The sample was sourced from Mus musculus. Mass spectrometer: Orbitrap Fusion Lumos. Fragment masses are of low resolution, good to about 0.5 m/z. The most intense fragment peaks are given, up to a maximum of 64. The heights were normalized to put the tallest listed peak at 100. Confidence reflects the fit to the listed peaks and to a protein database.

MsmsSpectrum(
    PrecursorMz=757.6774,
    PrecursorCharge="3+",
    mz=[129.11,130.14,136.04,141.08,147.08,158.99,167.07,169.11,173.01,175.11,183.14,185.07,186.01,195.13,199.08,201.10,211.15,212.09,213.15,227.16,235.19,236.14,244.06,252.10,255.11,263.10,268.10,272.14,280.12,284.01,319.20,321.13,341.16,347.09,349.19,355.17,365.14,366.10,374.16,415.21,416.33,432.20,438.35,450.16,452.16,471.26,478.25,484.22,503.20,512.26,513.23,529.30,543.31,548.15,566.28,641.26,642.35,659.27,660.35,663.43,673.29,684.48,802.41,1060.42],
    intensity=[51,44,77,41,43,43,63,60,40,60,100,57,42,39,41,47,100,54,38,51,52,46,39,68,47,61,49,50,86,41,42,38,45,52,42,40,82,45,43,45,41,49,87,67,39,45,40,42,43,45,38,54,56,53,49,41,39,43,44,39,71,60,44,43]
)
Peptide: unassigned